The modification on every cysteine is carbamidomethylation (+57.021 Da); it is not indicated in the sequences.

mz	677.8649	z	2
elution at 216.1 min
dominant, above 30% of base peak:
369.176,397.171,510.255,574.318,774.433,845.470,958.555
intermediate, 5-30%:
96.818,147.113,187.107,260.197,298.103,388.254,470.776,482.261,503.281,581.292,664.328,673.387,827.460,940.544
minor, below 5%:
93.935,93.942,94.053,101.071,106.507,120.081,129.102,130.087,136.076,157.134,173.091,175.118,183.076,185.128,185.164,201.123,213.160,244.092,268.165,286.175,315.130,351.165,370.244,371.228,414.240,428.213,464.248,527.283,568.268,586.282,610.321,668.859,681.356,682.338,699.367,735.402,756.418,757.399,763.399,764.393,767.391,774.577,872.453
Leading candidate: (pyro)-QADVLATVADQLK, almost certain
Theoretical neutral mass: 1353.7140 Da
Precursor mass error: +0.9 ppm
Explained intensity: 90%
Backbone bonds with an ion: 11 of 12
Precursor neutral mass: 1353.715 Da
Order taken from the database: Q1-A2
Fragment ions: {"147.113": "y1", "260.197": "y2", "388.254": "y3", "503.281": "y4", "574.318": "y5", "673.387": "y6", "774.433": "y7", "845.470": "y8", "958.555": "y9", "183.076": "b2", "298.103": "b3", "397.171": "b4", "510.255": "b5", "581.292": "b6", "682.338": "b7", "129.102": "y1-H2O", "130.087": "y1-NH3", "370.244": "y3-H2O", "371.228": "y3-NH3", "756.418": "y7-H2O", "827.460": "y8-H2O", "940.544": "y9-H2O", "470.776": "y9-H2O++", "664.328": "b7-H2O", "763.399": "b8-H2O", "369.176": "a4", "482.261": "a5", "668.859": "p-H2O++", "157.134": "internal LA-CO", "173.091": "internal AT", "185.128": "internal LA", "185.164": "internal VL-CO", "201.123": "internal TV", "213.160": "internal VL", "244.092": "internal DQ", "268.165": "internal LAT-H2O", "286.175": "internal LAT", "315.130": "internal ADQ", "428.213": "internal ADQL", "101.071": "Q immonium"}

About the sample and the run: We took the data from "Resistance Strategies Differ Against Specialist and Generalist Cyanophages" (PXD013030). Experimental condition: organism: Synechococcus; treatment: cyanophage infection. Digestion was done with trypsin. Setup: Q Exactive, HCD.